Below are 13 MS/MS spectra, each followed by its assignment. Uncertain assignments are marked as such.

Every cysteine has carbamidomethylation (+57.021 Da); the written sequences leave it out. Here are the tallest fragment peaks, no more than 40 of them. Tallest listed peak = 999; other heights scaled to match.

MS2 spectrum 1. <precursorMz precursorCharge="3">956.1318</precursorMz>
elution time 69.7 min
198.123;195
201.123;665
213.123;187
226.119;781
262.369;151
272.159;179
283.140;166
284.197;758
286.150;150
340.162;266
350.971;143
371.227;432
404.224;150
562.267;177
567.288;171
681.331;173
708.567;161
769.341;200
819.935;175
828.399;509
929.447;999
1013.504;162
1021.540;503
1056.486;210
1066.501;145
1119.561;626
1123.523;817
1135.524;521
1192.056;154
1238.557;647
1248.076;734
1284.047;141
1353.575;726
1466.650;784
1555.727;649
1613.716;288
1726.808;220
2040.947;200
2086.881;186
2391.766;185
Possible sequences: {"VALSPQGTAQGELFLDDGHTFNYQTR as its M+1 isotope": "90%"}
Modified residues: none
Matched intensity: 72%
Identified fragments:
- y7, 929.45
- y9, 1123.52
- y12, 1466.65
- int(PQ), 226.12
- b3, 284.20
- y22^2, 1248.08
- y11, 1353.58
- int(LS), 201.12
- y10, 1238.56
- y20^2, 1135.52
- y6, 828.40
- b4, 371.23
- y13, 1613.72
- y14, 1726.81
- y18^2, 1056.49
- y17, 2040.95
- int(PQ-CO), 198.12
- int(ALS), 272.16
- y9^2, 562.27
- y5, 681.33
- y4, 567.29
- int(PQG), 283.14
- y3, 404.22
- y8, 1066.50

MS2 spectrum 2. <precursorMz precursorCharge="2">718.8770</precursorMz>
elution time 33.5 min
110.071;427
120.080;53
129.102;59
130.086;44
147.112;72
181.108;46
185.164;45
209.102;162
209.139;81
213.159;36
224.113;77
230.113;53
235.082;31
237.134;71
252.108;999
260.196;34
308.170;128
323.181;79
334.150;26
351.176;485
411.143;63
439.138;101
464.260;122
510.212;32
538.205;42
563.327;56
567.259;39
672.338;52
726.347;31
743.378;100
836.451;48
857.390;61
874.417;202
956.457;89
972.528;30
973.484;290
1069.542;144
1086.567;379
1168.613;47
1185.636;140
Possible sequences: {"(carb)-AHVIVMAATNRPN": "99%"}
Modified residues: carbamylation on the N-terminus
Matched intensity: 80%
Identified fragments:
- b2, 252.11
- b3, 351.18
- imm H, 110.07
- y10, 1086.57
- y9, 973.48
- y8, 874.42
- y10-NH3, 1069.54
- y11, 1185.64
- b4, 464.26
- y7, 743.38
- y9-NH3, 956.46
- int(HV-CO), 209.14
- a3, 323.18
- a2, 224.11
- int(HV), 237.13
- y8-NH3, 857.39
- b5, 563.33
- y2, 230.11
- y6, 672.34
- y11-NH3, 1168.61
- int(VI-CO), 185.16
- int(VI), 213.16
- y7-NH3, 726.35

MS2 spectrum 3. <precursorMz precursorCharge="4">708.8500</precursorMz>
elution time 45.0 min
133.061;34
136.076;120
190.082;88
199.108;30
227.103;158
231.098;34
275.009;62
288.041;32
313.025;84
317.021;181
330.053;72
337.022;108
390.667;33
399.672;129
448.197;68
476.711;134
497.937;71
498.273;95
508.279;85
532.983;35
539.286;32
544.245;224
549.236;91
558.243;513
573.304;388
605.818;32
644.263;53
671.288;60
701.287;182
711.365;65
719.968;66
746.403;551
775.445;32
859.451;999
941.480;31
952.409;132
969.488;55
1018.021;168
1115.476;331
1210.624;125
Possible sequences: {"GGREDEGPPGYPEPLAPGHGSPFPSLSK": "90%"}
Modified residues: none
Matched intensity: 85%
Identified fragments:
- y17^2, 859.45
- y15^2, 746.40
- b11^2, 558.24
- y17^3, 573.30
- b11, 1115.48
- int(PGYPE), 544.25
- b7, 701.29
- y20^2, 1018.02
- int(PE), 227.10
- b10^2, 476.71
- b10, 952.41
- b8^2, 399.67
- y12, 1210.62
- imm Y, 136.08
- y15^3 M+1, 498.27
- b11-H2O^2, 549.24
- int(PEPLA), 508.28
- y15^3, 497.94
- b9^2, 448.20
- y21^3, 711.37
- b13^2, 671.29
- y19^2, 969.49
- b6, 644.26
- b8-H2O^2, 390.67
- y7, 775.45
- y12^2, 605.82
- int(PE-CO), 199.11

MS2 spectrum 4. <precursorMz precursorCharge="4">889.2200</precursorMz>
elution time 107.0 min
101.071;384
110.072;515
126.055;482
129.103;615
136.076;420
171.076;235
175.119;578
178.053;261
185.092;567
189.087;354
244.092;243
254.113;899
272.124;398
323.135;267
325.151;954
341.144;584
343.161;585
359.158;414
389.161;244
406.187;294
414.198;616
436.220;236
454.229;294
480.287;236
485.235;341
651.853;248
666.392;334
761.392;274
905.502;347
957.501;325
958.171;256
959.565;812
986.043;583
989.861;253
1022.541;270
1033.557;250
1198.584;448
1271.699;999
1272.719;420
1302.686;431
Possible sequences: {"STTSLPPPPPSHPASQPPLPASHPSQPPVPSLPPR as its M+1 isotope": "55%"}
Identified fragments:
- y12, 1271.70
- y9, 959.57
- y19^2, 986.04
- y1, 175.12
- imm H, 110.07
- b4-H2O, 359.16
- b3-H2O, 272.12
- imm Q, 101.07
- b2, 189.09
- y6, 666.39
- b10-H2O, 957.50
- b23^3, 761.39
- y9^2, 480.29
- b2-H2O, 171.08

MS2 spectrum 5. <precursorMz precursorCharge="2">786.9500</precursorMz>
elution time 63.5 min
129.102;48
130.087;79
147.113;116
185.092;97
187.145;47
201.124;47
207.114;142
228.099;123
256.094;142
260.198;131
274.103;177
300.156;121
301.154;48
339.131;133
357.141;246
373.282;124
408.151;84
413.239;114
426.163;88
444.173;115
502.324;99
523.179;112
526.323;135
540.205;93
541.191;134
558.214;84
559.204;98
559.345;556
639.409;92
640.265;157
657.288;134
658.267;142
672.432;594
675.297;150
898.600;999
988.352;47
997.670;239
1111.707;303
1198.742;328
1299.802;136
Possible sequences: {"DGTTSNVLIIGELLK": "99%"}
Modified residues: none
Matched intensity: 78%
Identified fragments:
- y8, 898.60
- y6, 672.43
- y5, 559.35
- y11, 1198.74
- y10, 1111.71
- b4-H2O, 357.14
- y9, 997.67
- b3, 274.10
- b7, 675.30
- b7-NH3, 658.27
- b3-H2O, 256.09
- y12, 1299.80
- b7-H2O, 657.29
- y2, 260.20
- y3, 373.28
- int(IGE), 300.16
- y1, 147.11
- b5-H2O, 444.17
- int(IIGE), 413.24
- y4, 502.32
- b6-NH3, 559.20
- b6-H2O, 558.21
- y1-NH3, 130.09
- int(SNV), 301.15
- y1-H2O, 129.10

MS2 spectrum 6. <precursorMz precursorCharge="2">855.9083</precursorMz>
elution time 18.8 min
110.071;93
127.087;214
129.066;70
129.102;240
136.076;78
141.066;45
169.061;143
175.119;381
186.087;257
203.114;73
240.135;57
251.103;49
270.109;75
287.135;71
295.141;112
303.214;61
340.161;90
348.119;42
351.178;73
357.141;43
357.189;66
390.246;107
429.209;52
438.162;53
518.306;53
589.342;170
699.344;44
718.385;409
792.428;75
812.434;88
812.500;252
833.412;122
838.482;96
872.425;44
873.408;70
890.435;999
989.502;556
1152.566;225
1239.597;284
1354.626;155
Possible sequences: {"(carb)-GQKDSYVGDEAQSKR": "85%", "GQK(carb)DSYVGDEAQSKR": "15%"}
Modified residues: carbamylation on the N-terminus
Matched intensity: 64%
Identified fragments for the leading candidate:
- y8, 890.44
- y9, 989.50
- y6, 718.39
- y1, 175.12
- y11, 1239.60
- y10, 1152.57
- y5, 589.34
- y12, 1354.63
- y7, 833.41
- y3, 390.25
- b3-NH3, 340.16
- imm Y, 136.08
- int(AQS), 287.14
- y8-NH3, 873.41
- b3, 357.19
- y2, 303.21
- y4, 518.31
- int(SY), 251.10
- y8-H2O, 872.43

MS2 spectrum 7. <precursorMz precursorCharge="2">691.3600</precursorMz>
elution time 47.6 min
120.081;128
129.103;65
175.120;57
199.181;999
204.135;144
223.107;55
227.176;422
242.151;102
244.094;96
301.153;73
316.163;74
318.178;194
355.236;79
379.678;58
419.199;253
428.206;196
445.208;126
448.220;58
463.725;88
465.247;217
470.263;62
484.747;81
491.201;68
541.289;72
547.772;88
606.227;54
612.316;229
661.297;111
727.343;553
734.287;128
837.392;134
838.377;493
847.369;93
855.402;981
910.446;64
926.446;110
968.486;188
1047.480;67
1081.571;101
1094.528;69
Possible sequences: {"(carb)-Q(deam)KLLQDFFNGK": "90%", "Q(deam)K(carb)LLQDFFNGK": "5%"}
Modified residues: carbamylation on the N-terminus and deamidation on Q1
Matched intensity: 82%
Identified fragments for the leading candidate:
- int(LL-CO), 199.18
- y7, 855.40
- y6, 727.34
- y7-NH3, 838.38
- int(LL), 227.18
- y7-H2O^2, 419.20
- y5, 612.32
- y4, 465.25
- y7^2, 428.21
- y3, 318.18
- y8, 968.49
- y2, 204.14
- y7-H2O, 837.39
- imm F, 120.08
- int(LQ), 242.15
- y9, 1081.57
- int(QD), 244.09
- y8^2, 484.75
- int(LLQ), 355.24
- b2, 301.15
- y9^2, 541.29
- y1-H2O, 129.10
- int(LLQD), 470.26
- y4-NH3, 448.22

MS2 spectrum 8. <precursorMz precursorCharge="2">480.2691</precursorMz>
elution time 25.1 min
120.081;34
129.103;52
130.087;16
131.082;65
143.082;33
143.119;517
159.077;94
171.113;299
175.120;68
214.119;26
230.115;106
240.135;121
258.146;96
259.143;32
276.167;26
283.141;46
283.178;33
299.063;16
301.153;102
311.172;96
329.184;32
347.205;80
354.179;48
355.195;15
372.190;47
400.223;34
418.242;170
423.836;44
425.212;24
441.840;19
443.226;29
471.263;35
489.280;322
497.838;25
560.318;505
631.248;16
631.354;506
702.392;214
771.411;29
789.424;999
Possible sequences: {"AVSAAAAAATR": "99%"}
Modified residues: none
Matched intensity: 91%
Identified fragments:
- y9, 789.42
- a2, 143.12
- y7, 631.35
- y6, 560.32
- y5, 489.28
- b2, 171.11
- y8, 702.39
- y4, 418.24
- b3-H2O, 240.14
- int(SAA), 230.12
- int(SAAA), 301.15
- b4-H2O, 311.17
- b3, 258.15
- int(SA), 159.08
- y3, 347.21
- y1, 175.12
- int(SA-CO), 131.08
- b6, 471.26
- b5, 400.22
- int(AA), 143.08
- b4, 329.18
- y2-NH3, 259.14
- y9-H2O, 771.41
- y2, 276.17
- int(AAA), 214.12

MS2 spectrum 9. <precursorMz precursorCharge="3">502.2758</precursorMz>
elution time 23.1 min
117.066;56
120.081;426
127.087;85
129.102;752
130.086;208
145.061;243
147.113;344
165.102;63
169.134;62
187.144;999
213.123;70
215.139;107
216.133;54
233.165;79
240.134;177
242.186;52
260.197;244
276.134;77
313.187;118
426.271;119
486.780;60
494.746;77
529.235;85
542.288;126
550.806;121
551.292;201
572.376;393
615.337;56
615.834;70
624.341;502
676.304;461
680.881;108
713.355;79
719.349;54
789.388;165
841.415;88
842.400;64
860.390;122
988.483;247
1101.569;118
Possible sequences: {"(carb)-TIFQERDPSKIK": "99%"}
Modified residues: carbamylation on the N-terminus
Matched intensity: 58%
Identified fragments:
- y1-H2O, 129.10
- y10^2, 624.34
- imm F, 120.08
- y5, 572.38
- y1, 147.11
- y2, 260.20
- b1, 145.06
- y1-NH3, 130.09
- b2-H2O, 240.13
- y9-NH3^2, 542.29
- y9^2, 550.81
- int(PSKI), 426.27
- int(PSK), 313.19
- y11^2, 680.88
- int(QERD), 529.24
- int(FQ), 276.13
- y10-H2O^2 M+1, 615.83
- y8^2, 486.78
- a1, 117.07
- y10-H2O^2, 615.34
- int(SK), 216.13
- y2-H2O, 242.19

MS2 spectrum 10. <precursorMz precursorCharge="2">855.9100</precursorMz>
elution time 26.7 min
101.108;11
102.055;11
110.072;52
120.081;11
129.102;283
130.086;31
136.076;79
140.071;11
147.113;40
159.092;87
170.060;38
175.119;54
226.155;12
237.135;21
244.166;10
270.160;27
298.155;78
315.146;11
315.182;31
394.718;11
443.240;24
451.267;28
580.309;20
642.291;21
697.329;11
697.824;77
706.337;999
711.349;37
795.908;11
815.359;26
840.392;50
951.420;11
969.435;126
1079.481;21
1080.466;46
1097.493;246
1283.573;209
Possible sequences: {"(carb)-QKKWQEEMELYR": "90%"}
Modified residues: carbamylation on the N-terminus
Matched intensity: 77%
Identified fragments:
- y10^2, 706.34
- y8, 1097.49
- y9, 1283.57
- y7, 969.44
- imm W, 159.09
- imm Y, 136.08
- y10-NH3^2, 697.82
- y1, 175.12
- y6, 840.39
- y8-NH3, 1080.47
- y5, 711.35
- int(KW), 315.18
- y3, 451.27
- int(KWQ), 443.24
- y9^2, 642.29
- y8-H2O, 1079.48
- y4, 580.31
- imm K, 101.11
- imm E, 102.06
- y10-H2O^2, 697.33
- y7-H2O, 951.42
- int(WQ), 315.15

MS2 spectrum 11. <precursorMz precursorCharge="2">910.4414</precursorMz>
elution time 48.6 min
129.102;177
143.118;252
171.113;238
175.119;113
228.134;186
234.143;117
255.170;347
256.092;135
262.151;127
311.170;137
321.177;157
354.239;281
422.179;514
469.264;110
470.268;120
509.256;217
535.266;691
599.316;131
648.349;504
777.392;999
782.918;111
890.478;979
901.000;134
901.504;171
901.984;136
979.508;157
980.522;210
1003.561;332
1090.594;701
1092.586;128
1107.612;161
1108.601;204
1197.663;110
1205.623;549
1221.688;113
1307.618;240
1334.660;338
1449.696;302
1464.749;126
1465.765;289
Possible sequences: {"(ac)-GLGTDEDSLIEIICSR": "99%"}
Modified residues: acetylation on the N-terminus
Matched intensity: 60%
Identified fragments:
- y6, 777.39
- y7, 890.48
- y9, 1090.59
- y4, 535.27
- y10, 1205.62
- y3, 422.18
- y5, 648.35
- y11, 1334.66
- y8, 1003.56
- y12, 1449.70
- int(LG-CO), 143.12
- int(LG), 171.11
- y2, 262.15
- y1, 175.12

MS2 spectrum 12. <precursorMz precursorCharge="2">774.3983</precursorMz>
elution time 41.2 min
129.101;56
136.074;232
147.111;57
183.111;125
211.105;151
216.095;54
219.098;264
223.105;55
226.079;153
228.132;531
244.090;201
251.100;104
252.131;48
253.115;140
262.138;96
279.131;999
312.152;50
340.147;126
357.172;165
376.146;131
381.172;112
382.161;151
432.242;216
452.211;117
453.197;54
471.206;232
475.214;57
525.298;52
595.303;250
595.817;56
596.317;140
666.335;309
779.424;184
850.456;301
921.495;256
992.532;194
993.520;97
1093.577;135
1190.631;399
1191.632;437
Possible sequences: {"INEPTAAAIAYGLDK as its M+1 isotope": "90%"}
Modified residues: none
Matched intensity: 63%
Identified fragments:
- b2, 228.13
- y12 M+1, 1191.63
- y12, 1190.63
- y6, 666.34
- y8, 850.46
- y9, 921.50
- y5, 595.30
- imm Y, 136.07
- y4, 432.24
- int(NE), 244.09
- y10, 992.53
- y7, 779.42
- b3, 357.17
- int(NE-H2O), 226.08
- b2-NH3, 211.11
- y12^2 M+1, 596.32
- y11, 1093.58
- b3-NH3, 340.15
- y2, 262.14
- y1, 147.11
- y1-H2O, 129.10
- y12^2, 595.82
- int(NE-CO), 216.10
- int(PTAAAI), 525.30

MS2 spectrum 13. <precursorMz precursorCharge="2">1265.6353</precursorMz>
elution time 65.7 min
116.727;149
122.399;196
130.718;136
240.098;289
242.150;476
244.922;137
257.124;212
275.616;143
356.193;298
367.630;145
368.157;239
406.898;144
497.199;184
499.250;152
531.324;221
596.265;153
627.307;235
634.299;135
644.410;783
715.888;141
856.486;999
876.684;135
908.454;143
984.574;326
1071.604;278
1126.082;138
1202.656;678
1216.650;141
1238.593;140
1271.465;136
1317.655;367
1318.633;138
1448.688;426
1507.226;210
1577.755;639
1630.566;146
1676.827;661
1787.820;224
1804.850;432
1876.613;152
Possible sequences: {"LQEQQVQVEMDMSKPDLTAALR": "99%"}
Modified residues: none
Matched intensity: 54%
Identified fragments:
- y8, 856.49
- y6, 644.41
- y11, 1202.66
- y15, 1676.83
- y14, 1577.76
- b2, 242.15
- y9, 984.57
- int(QQV), 356.19
- y10, 1071.60
- b5, 627.31
- y5, 531.32
- int(QQ), 257.12
- b4, 499.25

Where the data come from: The sample is from Homo sapiens. Precursor fragmentation: HCD.